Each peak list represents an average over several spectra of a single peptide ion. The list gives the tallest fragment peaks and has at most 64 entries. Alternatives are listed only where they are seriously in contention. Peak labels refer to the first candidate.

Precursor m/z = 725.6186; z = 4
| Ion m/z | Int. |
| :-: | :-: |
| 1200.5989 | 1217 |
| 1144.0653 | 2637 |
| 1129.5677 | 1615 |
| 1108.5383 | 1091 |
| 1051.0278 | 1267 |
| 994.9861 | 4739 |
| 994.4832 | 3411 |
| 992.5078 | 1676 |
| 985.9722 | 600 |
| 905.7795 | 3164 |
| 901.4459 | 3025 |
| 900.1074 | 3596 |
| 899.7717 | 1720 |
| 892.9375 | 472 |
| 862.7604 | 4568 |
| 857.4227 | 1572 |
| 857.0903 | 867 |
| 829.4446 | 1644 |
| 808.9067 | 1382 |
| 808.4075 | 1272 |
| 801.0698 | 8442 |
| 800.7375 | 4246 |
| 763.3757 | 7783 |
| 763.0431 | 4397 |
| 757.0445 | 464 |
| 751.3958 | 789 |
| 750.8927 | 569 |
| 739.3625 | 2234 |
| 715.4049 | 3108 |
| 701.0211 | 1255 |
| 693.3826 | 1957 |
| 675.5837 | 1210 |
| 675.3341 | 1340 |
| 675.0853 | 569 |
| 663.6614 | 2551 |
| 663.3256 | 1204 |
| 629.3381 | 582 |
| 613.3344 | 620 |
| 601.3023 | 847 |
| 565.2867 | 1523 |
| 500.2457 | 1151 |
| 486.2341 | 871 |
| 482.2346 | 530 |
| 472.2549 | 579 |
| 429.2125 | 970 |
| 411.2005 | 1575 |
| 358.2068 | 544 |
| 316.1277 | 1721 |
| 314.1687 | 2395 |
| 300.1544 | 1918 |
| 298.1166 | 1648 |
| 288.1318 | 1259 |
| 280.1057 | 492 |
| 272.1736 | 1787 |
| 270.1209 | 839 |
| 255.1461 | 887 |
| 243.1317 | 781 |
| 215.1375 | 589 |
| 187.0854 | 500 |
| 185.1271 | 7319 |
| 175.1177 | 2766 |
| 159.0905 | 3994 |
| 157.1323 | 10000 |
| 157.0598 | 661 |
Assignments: a2 at 157.1323, immonium W at 159.0905, y1 at 175.1177, b2 at 185.1271, int(LE-CO) at 215.1375, int(LE) at 243.1317, int(EW-CO) at 288.1318, int(EW-H2O) at 298.1166, int(LAD) at 300.1544, b3 at 314.1687, int(EW) at 316.1277, y6++ at 358.2068, int(LEW-H2O) at 411.2005, int(LEW) at 429.2125, a4 at 472.2549, b4-H2O at 482.2346, int(WLAD) at 486.2341, b4 at 500.2457, y9++ at 565.2867, y14+++ at 601.3023, b5 at 613.3344, y10++ at 629.3381, y15+++ at 663.3256, y15+++ M+1 at 663.6614, y11++ at 693.3826, y16+++ at 701.0211, y6 at 715.4049, y17+++ at 739.3625, y12++ at 750.8927, y12++ M+1 at 751.3958, y18+++ at 763.0431, y18+++ M+1 at 763.3757, y19+++ at 800.7375, y19+++ M+1 at 801.0698, y13++ at 808.4075, y13++ M+1 at 808.9067, y7 at 829.4446, y20+++ at 862.7604, y14-NH3++ at 892.9375, y14++ at 901.4459, y21+++ at 905.7795, y15-NH3++ at 985.9722, y8 at 992.5078, y15++ at 994.4832, y15++ M+1 at 994.9861, y16++ at 1051.0278, y17++ at 1108.5383, y9 at 1129.5677, y18++ at 1144.0653, y19++ at 1200.5989
Leading candidate: ALEWLADIWWDDKKHYNPSLKDR, very strong
Elemental formula: C135H195N35O37 | Theoretical neutral mass: 2898.4453 Da | Explained intensity: 88%

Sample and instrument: Fragmentation by HCD.